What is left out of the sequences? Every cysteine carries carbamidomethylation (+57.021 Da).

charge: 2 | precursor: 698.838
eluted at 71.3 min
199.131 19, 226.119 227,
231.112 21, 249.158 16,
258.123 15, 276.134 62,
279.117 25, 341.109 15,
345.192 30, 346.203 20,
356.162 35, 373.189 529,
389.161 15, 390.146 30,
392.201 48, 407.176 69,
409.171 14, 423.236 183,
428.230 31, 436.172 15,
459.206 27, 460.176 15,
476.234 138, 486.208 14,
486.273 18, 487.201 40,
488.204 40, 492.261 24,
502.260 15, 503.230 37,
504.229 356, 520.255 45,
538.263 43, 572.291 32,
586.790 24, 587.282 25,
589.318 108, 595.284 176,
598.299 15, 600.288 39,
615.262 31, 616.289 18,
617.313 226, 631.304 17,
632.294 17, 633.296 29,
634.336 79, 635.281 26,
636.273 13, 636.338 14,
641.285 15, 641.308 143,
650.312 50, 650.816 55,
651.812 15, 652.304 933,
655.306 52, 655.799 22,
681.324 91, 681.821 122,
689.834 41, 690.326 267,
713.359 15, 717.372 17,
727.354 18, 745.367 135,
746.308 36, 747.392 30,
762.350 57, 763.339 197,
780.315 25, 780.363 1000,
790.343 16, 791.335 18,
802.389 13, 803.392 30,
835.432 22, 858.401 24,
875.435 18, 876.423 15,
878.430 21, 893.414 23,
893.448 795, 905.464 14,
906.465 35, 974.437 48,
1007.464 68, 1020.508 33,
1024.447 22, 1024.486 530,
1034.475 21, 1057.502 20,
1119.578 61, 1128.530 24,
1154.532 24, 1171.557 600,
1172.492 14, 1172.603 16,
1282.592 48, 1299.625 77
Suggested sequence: PQFMLQGGDFTR (firm)
Mods: none
Chemical formula: C62H93N17O18S
Share of listed intensity explained: 83%
Bond coverage: 9 of 11
Observed mass: 1395.661 Da
Stretches of unproven order: F10-R12
Ion assignments: y7 (780.363), y6 (652.304), y8 (893.448), y10 (1171.557), y9 (1024.486), b3 (373.189), b4 (504.229), precursor-NH3++ (690.326), b2 (226.119), b5 (617.313), y7-NH3 (763.339), y3 (423.236), y5 (595.284), y11-H2O++ (641.308), a4 (476.234), b6 (745.367), a5 (589.318), y11 (1299.625), internal QFM (407.176), y9-NH3 (1007.464), internal QF (276.134), y7-H2O (762.350), y11++ iso1 (650.816), y11++ (650.312), internal FML (392.201), b9 (974.437), y11-NH3 (1282.592), y4-H2O (520.255), y4 (538.263), precursor-H2O++ (689.834), b4-NH3 (487.201), b5-NH3 (600.288), b3-NH3 (356.162), a3 (345.192), y6-NH3 (635.281), internal FM (279.117), y10-NH3 (1154.532), y8-H2O (875.435), b6-H2O (727.354), a6 (717.372), y8-NH3 (876.423), b7 (802.389)

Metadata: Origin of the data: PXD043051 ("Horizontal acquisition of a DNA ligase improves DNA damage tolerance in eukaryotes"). Origin (species): Adineta vaga. Proteolysis: trypsin. Data were collected on timsTOF Pro.